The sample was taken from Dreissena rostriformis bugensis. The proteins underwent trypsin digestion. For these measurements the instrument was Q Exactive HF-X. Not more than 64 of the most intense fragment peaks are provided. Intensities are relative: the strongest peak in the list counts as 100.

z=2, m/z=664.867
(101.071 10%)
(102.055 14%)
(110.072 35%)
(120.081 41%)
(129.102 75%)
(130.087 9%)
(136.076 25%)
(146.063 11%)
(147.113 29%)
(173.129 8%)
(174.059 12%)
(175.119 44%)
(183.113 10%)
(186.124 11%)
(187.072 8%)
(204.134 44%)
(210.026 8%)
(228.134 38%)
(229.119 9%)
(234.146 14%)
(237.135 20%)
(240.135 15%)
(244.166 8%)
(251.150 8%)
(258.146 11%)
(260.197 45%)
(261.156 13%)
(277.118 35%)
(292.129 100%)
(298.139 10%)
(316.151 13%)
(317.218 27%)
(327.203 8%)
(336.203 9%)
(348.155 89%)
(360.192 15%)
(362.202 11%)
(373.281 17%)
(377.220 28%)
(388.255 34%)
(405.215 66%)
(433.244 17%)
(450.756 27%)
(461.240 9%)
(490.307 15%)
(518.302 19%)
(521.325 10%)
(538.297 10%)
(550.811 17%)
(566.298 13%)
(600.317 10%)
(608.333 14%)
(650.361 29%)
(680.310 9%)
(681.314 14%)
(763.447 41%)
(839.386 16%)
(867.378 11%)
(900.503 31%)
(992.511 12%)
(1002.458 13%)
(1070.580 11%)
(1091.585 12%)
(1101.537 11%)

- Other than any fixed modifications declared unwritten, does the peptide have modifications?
  No modification to report.

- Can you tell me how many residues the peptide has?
  Peptide length = 11 residues.

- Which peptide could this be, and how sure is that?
  * IDSLHLEFAKR 0.99

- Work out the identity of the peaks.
    102.055 Imm-E
  110.072 Imm-H
  120.081 Imm-F
  175.119 y1
  229.119 b2
  298.139 b3-H2O
  316.151 b3
  348.155 internal-EFA
  450.756 y7++
  461.240 internal-LEFA
  521.325 y4
  538.297 a5
  550.811 y9++
  566.298 b5
  608.333 y10++
  650.361 y5
  763.447 y6
  900.503 y7
Probable co-eluting peptide: INVYYNEATGGK/2 at m/z 664.83, with y1 147.113, y2 204.134, b2 228.134, y3 261.156, b3 327.203, y4 362.202, y5 433.244, y8 839.386, y9 1002.458